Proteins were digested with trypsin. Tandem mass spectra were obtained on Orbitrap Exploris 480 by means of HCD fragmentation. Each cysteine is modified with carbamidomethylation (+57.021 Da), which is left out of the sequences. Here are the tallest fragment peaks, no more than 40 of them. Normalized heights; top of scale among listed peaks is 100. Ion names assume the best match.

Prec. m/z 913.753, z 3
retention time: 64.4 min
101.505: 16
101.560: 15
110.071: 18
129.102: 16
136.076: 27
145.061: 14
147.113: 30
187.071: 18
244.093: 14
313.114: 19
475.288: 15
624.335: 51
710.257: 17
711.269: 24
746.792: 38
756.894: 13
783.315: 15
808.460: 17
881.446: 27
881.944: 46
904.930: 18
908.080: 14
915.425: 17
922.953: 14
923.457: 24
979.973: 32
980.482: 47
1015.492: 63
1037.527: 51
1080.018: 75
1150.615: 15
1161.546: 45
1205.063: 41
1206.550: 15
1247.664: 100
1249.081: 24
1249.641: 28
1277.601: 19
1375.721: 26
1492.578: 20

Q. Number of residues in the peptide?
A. The peptide is 27 residues long.

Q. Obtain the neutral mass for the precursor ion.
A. Neutral mass: 2738.237 Da; formula: (m/z − 1.00728) × 3.

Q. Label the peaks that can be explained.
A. y1 +K (147.113), y4 +NTI (475.288), y7 +AYV (808.460), y10 +GGD (1037.527), y11 +L (1150.615), y12 +P (1247.664), y12²⁺ (624.335), y14 +GA (1375.721), y15²⁺ +H (756.894), y18²⁺ +CAT (922.953), y19²⁺ +N (979.973), y20²⁺ +A (1015.492), y21²⁺ +E (1080.018), y22²⁺ +Y (1161.546), y23²⁺ +S (1205.063), b2 +AD (187.071), b3 +G (244.093), b7 (710.257), b14²⁺ (711.269), b15 +A (1492.578), b15²⁺ (746.792), y1-H2O (129.102), b4-H2O (313.114), precursor-NH3³⁺ (908.080), internal GS (145.061), imm H (110.071), imm Y (136.076), y18²⁺+i (923.457), y19²⁺+i (980.482)

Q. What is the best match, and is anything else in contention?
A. ADGSSYEANCATHGAPLGGDAYVNTIK (secure, 99%)

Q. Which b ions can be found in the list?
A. b2, b3, b7, b14 and b15.

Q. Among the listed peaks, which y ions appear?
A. y1, y4, y7, y10, y11, y12, y14, y15, y18, y19, y20, y21, y22 and y23.